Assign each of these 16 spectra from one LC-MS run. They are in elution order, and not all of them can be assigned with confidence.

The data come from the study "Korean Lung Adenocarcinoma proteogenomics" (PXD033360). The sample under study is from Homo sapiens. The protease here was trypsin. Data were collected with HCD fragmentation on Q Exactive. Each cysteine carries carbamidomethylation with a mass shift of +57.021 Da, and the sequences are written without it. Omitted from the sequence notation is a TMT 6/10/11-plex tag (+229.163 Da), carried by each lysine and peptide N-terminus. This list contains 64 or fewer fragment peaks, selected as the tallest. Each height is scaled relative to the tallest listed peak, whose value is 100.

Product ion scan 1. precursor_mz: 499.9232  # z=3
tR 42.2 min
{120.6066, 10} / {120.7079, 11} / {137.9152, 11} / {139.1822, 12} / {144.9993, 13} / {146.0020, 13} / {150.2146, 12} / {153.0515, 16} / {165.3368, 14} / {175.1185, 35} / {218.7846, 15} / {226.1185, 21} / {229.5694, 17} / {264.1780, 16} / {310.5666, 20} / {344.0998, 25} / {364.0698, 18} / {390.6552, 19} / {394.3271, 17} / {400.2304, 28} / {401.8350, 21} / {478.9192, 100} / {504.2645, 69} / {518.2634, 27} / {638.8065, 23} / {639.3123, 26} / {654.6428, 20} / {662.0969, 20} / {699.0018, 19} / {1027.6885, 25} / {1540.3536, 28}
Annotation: -
First choice: unidentified

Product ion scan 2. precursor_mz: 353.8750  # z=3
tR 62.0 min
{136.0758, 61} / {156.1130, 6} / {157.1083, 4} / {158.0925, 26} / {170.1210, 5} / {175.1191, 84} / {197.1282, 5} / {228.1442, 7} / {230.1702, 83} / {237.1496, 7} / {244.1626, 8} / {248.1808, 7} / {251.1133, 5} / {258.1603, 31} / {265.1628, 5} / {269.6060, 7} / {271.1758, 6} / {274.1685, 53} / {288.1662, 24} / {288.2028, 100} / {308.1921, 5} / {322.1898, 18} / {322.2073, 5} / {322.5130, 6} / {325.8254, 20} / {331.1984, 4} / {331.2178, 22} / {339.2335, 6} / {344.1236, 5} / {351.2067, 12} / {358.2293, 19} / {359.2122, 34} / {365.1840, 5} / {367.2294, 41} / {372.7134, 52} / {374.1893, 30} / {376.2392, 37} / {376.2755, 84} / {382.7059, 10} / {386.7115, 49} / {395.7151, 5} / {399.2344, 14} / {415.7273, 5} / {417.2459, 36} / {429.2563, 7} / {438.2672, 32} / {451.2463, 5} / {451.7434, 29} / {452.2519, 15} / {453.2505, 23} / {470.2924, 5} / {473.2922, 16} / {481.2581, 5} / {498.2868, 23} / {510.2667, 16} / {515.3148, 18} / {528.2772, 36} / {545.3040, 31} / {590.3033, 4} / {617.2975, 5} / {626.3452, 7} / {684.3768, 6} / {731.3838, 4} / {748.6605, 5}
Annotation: y1 +R 175.1191, y2 +I 288.2028, y3 +E 417.2459, y5 +GA 545.3040, b2 +RE 515.3148, b2^2 258.1603, b4^2 +GA 322.1898, b5^2 +E 386.7115, y1-H2O 157.1083, y1-NH3 158.0925, y2-NH3 271.1758, y3-H2O 399.2344, y5-NH3 528.2772, b2-NH3 498.2868, b4-NH3 626.3452, intact tag 230.1702
First choice: REGAEIR
Confidence: 0.35
Also possible: ERGAEIR 0.10
Two adjacent residues could be the other way round.

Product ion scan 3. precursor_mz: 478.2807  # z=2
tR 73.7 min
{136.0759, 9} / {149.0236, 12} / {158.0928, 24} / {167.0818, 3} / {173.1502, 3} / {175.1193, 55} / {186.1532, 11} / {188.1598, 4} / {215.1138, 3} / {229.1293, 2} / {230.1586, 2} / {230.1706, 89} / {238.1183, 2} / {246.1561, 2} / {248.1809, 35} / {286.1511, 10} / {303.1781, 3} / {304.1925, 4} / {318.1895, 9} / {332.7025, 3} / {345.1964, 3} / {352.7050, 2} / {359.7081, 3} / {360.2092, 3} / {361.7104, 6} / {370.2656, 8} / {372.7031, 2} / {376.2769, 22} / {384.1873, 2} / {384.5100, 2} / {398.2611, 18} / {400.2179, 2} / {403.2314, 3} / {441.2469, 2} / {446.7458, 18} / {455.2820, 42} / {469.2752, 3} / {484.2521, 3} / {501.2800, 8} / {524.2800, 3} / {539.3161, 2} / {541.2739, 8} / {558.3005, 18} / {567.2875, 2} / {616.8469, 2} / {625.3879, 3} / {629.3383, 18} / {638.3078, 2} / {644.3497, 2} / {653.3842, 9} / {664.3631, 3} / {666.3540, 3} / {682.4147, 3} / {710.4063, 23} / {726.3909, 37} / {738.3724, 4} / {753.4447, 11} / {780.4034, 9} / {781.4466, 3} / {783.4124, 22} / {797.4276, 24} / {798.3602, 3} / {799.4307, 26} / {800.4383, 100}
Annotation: -
First choice: none found

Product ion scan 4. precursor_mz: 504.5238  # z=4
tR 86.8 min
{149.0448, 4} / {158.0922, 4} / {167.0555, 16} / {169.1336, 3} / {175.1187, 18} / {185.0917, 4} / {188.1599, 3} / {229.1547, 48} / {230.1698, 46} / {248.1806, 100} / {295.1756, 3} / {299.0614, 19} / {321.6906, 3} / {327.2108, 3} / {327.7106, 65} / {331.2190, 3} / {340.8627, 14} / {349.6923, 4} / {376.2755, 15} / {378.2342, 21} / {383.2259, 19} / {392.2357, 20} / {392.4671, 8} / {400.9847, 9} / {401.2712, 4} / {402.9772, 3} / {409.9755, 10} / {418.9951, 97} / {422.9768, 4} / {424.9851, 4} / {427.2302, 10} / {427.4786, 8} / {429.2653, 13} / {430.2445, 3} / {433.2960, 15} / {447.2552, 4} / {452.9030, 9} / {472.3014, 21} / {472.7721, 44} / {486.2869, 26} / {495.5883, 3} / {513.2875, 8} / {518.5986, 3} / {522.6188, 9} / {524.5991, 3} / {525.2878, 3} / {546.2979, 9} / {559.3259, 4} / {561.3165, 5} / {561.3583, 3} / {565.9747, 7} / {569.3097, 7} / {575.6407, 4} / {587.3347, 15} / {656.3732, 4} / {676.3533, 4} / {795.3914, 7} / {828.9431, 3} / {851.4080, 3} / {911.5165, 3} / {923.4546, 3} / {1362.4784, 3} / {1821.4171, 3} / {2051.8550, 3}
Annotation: -
First choice: no confident match

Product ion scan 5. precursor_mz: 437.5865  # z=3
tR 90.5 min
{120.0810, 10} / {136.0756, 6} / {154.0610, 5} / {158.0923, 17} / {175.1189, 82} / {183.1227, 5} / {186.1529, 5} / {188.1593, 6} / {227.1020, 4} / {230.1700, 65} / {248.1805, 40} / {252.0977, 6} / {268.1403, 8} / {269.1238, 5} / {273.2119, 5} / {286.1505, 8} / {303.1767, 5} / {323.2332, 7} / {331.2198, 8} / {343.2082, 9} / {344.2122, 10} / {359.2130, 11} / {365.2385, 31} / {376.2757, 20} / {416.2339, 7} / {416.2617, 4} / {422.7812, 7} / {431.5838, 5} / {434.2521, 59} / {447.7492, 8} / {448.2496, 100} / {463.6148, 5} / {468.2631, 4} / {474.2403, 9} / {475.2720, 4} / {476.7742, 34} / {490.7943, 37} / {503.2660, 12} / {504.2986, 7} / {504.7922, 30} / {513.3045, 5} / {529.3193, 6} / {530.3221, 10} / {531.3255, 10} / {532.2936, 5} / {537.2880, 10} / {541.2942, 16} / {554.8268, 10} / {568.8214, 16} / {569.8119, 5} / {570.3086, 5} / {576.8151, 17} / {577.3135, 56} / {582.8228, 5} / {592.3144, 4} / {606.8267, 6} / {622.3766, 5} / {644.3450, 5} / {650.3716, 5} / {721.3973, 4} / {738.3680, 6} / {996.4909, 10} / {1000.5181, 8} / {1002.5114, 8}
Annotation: -
First choice: unknown

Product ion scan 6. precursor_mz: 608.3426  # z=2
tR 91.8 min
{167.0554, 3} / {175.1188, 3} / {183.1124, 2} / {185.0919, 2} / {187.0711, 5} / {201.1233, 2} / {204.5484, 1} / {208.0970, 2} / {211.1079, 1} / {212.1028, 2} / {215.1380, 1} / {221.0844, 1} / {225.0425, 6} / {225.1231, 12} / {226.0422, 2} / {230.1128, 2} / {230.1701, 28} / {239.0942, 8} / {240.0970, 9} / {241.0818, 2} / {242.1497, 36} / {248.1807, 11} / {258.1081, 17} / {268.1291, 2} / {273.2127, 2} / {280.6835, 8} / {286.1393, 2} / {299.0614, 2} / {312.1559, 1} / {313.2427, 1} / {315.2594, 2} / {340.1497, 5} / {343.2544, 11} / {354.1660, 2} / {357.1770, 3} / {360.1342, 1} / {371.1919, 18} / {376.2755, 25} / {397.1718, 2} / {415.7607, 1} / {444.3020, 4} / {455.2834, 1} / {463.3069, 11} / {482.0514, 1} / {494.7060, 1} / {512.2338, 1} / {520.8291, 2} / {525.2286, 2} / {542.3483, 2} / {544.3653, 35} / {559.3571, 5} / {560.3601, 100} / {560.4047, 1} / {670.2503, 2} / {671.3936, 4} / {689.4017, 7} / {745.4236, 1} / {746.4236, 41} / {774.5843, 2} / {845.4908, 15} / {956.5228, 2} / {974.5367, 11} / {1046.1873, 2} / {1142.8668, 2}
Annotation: -
First choice: no confident match

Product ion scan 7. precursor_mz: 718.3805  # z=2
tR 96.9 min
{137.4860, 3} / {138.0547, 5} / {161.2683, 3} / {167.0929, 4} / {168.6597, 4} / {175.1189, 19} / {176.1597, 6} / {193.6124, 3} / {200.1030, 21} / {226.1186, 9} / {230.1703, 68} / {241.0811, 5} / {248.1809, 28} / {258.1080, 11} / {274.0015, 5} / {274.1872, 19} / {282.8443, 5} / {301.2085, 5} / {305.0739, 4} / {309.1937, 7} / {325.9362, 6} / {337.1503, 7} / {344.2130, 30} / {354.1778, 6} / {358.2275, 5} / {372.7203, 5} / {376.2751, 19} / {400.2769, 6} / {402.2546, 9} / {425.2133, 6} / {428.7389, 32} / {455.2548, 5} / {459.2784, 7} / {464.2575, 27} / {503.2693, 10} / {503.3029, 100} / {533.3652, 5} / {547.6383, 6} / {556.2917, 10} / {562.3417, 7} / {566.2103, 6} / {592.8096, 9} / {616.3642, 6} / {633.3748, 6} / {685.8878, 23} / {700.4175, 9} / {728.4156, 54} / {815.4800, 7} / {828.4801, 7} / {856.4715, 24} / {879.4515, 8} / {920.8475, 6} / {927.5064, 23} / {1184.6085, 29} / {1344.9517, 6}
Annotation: -
First choice: unknown

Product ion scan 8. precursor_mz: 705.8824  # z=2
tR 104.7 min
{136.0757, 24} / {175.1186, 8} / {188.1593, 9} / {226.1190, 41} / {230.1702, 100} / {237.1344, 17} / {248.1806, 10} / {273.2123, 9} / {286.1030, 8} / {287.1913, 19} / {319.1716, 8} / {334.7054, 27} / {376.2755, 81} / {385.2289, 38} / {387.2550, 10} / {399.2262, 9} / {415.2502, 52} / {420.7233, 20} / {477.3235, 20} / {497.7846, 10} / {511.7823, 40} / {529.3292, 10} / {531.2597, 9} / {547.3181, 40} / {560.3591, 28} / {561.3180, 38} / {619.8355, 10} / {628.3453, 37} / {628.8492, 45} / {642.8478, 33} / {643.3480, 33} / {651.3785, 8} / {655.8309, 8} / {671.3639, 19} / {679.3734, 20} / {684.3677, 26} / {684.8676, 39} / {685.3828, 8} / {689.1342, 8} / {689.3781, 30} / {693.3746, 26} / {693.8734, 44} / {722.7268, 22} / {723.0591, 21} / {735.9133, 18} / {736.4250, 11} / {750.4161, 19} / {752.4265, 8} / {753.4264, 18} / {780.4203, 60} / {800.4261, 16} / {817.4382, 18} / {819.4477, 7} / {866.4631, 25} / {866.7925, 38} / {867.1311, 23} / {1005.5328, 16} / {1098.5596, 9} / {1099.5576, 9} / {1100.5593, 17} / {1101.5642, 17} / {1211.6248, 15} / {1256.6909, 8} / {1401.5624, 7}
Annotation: -
First choice: no confident match

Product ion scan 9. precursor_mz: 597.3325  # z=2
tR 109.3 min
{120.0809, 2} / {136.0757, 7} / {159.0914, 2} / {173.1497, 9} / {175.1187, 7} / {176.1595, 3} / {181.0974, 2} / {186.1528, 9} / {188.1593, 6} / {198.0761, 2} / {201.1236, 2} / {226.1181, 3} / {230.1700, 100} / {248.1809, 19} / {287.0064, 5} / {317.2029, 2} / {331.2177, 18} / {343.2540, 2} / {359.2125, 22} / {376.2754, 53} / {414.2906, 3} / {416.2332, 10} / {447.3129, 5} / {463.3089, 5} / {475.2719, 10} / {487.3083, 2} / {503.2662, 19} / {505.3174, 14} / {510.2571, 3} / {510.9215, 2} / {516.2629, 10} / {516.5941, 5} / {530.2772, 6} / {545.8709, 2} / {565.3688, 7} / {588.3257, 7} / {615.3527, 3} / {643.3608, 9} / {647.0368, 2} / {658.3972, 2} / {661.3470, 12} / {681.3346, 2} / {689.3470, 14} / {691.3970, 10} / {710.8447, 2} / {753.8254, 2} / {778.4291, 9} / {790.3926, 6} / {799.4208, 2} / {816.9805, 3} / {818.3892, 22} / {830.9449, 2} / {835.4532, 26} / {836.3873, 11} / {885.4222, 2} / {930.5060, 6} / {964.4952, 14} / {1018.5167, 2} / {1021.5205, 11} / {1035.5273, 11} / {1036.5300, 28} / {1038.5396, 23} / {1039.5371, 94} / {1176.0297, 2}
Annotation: y1 +K 376.2754, y2 +A 447.3129, y5 +M(ox)SP 778.4291, y6 +G 835.4532, b1 +E 359.2125, b2 +G 416.2332, b6 818.3892, a1 331.2177, a6 790.3926, prec-H2O^2 588.3257, intact tag 230.1700
First choice: EGM(ox)SPAK
Confidence: 0.35

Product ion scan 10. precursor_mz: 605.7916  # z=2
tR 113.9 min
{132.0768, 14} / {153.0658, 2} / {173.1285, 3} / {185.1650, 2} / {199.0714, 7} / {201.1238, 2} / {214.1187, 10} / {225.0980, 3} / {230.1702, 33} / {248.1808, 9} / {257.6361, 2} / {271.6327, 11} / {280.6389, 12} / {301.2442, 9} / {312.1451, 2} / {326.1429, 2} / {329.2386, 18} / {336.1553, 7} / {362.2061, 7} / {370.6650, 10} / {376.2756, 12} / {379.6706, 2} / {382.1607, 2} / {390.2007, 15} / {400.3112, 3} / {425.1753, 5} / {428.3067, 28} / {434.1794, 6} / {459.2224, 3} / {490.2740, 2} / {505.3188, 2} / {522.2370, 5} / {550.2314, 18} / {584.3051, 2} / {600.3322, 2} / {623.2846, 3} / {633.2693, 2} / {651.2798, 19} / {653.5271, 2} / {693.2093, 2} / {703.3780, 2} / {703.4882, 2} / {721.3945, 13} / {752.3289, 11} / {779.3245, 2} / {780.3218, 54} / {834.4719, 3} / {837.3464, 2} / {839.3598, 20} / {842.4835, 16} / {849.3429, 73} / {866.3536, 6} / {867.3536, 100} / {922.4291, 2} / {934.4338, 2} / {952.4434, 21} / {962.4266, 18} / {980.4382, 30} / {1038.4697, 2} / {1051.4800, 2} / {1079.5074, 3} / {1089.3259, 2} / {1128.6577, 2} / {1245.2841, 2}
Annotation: -
First choice: no reliable match

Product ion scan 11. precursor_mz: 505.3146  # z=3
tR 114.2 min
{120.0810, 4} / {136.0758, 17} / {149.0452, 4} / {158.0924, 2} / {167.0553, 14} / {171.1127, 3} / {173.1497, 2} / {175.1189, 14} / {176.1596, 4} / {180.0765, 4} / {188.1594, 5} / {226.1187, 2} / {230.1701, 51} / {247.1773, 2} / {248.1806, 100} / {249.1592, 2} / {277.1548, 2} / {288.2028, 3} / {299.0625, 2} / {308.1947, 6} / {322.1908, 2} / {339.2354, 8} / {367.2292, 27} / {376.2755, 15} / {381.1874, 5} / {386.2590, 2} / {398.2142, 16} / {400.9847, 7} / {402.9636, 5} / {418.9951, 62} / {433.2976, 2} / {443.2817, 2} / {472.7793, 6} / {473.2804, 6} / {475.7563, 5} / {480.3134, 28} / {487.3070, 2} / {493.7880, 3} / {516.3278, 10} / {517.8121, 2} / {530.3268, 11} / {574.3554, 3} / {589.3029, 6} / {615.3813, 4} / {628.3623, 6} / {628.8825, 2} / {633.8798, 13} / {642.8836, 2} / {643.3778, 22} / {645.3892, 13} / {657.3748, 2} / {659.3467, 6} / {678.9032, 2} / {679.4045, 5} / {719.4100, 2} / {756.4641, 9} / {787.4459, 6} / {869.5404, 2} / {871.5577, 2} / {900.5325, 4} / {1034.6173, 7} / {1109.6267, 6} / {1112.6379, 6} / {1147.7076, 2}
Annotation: -
First choice: no peptide assigned

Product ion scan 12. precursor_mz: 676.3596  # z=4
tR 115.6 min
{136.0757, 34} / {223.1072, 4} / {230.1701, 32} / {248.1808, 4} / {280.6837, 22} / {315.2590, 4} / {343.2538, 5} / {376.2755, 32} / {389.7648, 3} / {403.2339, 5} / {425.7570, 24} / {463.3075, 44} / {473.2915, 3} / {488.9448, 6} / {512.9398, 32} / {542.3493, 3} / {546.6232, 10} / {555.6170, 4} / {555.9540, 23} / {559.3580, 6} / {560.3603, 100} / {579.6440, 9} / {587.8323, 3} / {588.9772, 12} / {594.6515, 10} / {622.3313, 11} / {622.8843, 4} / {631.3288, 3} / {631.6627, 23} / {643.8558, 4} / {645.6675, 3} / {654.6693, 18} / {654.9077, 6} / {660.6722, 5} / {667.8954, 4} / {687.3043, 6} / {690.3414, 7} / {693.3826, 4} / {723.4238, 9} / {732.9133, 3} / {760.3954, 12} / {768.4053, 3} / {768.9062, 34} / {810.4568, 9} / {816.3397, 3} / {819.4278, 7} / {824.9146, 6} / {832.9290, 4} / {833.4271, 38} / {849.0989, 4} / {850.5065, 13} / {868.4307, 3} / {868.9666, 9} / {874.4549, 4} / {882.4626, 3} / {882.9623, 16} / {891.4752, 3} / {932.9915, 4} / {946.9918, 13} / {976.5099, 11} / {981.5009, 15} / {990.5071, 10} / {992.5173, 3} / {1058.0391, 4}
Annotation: -
First choice: none found

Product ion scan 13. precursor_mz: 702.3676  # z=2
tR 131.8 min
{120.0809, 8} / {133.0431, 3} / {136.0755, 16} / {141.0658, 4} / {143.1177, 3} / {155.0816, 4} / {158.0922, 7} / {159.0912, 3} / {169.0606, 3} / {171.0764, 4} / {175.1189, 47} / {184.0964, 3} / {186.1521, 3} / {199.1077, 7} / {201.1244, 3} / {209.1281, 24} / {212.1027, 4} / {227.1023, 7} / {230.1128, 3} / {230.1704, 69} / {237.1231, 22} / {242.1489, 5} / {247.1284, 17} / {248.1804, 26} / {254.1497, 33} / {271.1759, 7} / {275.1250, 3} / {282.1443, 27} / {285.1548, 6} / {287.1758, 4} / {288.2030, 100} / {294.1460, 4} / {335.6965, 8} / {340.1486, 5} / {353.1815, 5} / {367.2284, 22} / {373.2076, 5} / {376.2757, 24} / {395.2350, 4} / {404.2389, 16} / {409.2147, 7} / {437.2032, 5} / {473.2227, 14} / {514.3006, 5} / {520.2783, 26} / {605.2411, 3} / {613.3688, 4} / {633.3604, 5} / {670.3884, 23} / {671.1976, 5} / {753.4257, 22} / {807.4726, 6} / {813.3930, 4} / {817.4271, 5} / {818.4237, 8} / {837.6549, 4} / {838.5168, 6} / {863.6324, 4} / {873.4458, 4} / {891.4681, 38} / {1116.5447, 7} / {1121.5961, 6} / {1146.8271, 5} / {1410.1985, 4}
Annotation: -
First choice: no confident match

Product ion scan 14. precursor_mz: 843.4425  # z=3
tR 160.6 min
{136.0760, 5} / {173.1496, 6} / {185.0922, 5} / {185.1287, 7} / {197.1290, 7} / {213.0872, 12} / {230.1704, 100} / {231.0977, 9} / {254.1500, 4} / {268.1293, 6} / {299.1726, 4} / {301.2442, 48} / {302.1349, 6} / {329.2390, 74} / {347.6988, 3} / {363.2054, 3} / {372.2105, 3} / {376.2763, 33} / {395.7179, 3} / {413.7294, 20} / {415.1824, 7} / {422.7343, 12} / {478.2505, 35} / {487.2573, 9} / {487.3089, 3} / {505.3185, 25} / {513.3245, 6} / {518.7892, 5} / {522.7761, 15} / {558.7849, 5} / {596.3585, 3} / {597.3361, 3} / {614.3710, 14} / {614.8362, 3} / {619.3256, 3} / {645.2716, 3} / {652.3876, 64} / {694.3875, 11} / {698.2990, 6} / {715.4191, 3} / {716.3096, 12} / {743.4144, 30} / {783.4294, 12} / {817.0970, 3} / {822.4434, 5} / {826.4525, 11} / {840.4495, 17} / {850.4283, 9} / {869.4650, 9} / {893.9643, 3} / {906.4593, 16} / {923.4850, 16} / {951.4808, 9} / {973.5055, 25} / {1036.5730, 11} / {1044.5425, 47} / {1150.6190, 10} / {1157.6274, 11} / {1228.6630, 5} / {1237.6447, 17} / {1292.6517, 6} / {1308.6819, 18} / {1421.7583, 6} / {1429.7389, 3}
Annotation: -
First choice: unidentified

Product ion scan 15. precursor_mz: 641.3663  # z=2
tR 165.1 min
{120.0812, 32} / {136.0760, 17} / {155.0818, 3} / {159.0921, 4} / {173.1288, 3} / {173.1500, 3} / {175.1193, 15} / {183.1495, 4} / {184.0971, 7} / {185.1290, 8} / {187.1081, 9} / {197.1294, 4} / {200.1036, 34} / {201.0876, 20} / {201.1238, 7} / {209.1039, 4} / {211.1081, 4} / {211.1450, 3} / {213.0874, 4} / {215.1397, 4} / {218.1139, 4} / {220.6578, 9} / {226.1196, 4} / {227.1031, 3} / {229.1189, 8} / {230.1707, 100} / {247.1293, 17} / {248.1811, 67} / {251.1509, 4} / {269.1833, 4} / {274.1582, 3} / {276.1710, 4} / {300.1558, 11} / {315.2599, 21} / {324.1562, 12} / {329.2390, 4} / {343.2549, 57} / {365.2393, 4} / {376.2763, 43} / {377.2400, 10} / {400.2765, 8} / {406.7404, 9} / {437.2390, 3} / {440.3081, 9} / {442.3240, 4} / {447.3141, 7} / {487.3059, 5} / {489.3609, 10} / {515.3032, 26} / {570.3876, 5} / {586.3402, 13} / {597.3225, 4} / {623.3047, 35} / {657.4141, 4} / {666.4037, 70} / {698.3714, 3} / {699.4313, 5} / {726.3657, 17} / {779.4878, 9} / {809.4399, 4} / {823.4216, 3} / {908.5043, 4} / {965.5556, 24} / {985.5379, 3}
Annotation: -
First choice: no reliable match

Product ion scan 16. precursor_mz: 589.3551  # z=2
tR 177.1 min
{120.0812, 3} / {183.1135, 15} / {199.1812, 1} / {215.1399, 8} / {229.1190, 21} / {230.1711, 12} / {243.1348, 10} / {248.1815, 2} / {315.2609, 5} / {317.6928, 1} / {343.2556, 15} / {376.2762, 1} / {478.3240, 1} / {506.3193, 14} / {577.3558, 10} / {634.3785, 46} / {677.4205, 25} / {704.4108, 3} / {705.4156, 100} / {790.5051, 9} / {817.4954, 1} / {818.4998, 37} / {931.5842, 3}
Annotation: -
First choice: unidentified